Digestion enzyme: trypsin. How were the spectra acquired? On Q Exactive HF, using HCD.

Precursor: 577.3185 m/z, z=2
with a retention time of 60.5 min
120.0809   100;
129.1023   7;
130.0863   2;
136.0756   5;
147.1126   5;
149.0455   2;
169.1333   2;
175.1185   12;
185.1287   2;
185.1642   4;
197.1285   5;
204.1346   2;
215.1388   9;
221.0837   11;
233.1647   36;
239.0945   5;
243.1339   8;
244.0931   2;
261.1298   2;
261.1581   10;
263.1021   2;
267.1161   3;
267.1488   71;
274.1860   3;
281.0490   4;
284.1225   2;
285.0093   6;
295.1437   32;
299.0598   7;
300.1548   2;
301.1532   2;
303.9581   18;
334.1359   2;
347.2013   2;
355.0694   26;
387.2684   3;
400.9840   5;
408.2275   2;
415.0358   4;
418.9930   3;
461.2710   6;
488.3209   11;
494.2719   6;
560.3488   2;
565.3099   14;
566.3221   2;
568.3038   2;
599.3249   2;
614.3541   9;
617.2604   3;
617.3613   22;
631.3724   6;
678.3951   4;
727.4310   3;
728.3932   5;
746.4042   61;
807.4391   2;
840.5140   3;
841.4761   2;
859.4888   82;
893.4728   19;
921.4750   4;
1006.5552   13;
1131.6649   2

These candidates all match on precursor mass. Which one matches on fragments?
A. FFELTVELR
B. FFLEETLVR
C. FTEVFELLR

Option: B; peptide: FFLEETLVR. b and y ion matches: 5 for A, 10 for B and 2 for C.

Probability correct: 99%
Peaks accounted for: immonium F at 120.0809; y7 at 859.4888; a2 at 267.1488; y6 at 746.4042; internal-FL-CO at 233.1647; b2 at 295.1437; y5 at 617.3613; y8 at 1006.5552; y1 at 175.1185; y4 at 488.3209; internal-FL at 261.1581; internal-TL at 215.1388; internal-LE at 243.1339; y6-H2O at 728.3932; internal-TL-H2O at 197.1285; y3 at 387.2684; y2 at 274.1860; b3 at 408.2275; y7-H2O at 841.4761